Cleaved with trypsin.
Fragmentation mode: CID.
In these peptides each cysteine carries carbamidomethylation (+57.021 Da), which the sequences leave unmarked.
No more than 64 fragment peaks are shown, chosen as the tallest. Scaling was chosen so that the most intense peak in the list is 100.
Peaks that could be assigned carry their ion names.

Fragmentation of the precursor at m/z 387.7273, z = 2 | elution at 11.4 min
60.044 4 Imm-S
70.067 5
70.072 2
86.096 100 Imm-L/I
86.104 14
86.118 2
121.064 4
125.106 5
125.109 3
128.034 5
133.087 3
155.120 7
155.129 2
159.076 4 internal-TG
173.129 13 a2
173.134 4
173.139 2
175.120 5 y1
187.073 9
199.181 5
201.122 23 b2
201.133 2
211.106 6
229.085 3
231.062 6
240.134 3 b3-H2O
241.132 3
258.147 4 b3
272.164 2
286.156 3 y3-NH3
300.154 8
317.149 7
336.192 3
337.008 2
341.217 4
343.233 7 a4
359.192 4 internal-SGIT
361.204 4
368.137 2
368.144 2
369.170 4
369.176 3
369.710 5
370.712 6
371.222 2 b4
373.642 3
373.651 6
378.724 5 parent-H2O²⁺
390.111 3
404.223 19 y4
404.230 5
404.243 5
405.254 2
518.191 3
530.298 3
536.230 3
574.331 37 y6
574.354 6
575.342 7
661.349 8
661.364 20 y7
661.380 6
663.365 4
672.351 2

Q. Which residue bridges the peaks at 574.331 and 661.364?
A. Subtraction gives 87.033, which matches the residue mass of serine (S) (87.032).

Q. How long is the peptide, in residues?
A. 8 residues in total.

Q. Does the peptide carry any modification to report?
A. None to report.

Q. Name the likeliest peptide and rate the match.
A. LSGITGAR
How sure: probable, 95%

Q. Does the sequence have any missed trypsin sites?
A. It has none.

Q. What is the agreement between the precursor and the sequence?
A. A theoretical m/z of 387.7271 puts the error at +0.6 ppm.

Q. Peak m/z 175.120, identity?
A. The annotation at m/z 175.120 is y1, which stands for the last residue (R), charge 1+.

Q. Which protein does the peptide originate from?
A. Alpha-1-antichymotrypsin (SERPINA3, P01011), residues 343 to 350.